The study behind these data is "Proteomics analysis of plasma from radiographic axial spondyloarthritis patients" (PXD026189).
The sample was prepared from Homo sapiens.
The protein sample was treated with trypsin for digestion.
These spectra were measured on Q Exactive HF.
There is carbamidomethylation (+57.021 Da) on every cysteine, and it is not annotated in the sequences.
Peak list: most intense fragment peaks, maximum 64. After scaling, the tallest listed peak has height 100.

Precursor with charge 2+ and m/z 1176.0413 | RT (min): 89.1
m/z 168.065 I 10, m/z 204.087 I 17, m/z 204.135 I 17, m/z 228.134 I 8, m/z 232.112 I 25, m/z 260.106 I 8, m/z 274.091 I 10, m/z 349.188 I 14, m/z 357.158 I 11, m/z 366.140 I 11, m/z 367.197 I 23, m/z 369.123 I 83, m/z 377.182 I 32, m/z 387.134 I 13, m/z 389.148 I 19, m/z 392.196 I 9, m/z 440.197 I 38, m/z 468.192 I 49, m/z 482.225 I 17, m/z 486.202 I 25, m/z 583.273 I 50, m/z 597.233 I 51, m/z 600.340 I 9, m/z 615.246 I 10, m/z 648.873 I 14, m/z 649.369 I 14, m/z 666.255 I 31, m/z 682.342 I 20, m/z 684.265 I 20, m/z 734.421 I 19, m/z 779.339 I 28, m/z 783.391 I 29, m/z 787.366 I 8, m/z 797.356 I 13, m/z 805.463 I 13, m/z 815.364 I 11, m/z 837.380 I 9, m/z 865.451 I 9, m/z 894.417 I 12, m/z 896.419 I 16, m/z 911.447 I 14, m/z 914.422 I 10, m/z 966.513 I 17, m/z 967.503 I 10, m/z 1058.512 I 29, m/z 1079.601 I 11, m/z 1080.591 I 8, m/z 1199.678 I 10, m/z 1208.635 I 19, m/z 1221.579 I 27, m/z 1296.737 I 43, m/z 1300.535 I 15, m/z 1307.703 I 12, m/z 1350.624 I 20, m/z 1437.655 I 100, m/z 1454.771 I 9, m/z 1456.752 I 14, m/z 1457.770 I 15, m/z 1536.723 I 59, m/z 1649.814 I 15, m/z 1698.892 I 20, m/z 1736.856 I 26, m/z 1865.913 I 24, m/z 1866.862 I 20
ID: EPCVESLVSQ[Deamidated]YFQTVTDYGK
Confidence: almost certain, 99%
Mass error: +0.2 ppm
Bond coverage: 16 of 19
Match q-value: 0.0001
Protein's organism: Homo sapiens
Precursor neutral mass: 2350.068 Da
Residues the ladder does not order: E1-C3, G19-K20
Peak identities: 204.135 (y2), 367.197 (y3), 482.225 (y4), 583.273 (y5), 682.342 (y6), 783.391 (y7), 911.447 (y8), 1058.512 (y9), 1221.579 (y10), 1350.624 (y11), 1437.655 (y12), 1536.723 (y13), 1649.814 (y14), 387.134 (b3), 486.202 (b4), 615.246 (b5), 815.364 (b7), 914.422 (b8), 349.188 (y3-H2O), 894.417 (y8-NH3), 369.123 (b3-H2O), 468.192 (b4-H2O), 597.233 (b5-H2O), 684.265 (b6-H2O), 797.356 (b7-H2O), 896.419 (b8-H2O), 787.366 (a7), 232.112 (internal-CV-CO), 260.106 (internal-CV), 357.158 (internal-PCV), 377.182 (internal-FQT), 389.148 (internal-CVE)